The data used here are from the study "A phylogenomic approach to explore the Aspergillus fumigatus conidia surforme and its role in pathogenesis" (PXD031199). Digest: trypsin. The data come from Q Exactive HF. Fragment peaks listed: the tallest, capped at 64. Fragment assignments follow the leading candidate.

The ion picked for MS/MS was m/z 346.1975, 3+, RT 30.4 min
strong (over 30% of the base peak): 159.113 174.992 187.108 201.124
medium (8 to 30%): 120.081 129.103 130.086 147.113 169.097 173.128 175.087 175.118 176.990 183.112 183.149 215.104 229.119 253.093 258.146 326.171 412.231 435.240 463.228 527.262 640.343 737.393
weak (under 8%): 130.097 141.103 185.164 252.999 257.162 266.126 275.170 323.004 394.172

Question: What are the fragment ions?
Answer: b2 at 201.12; y1-H2O at 129.10; y6 at 737.39; y3 at 412.23; a2 at 173.13; y1 at 147.11; int. PLDH at 463.23; b2-H2O at 183.11; y2-NH3 at 258.15; y1-NH3 at 130.09; y5 at 640.34; y4 at 527.26; int. PLD at 326.17; y2 at 275.17; y2-H2O at 257.16

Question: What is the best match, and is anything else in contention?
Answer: ISVPLDHQK
Confidence in the match: 0.99

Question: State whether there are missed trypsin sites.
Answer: Missed sites: 0.

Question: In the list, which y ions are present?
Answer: y1, y2, y3, y4, y5 and y6.

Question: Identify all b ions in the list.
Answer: b2.

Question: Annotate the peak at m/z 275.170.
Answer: The peak at m/z 275.170 is assigned to y2, which represents the last 2 residues (QK), charge 1+.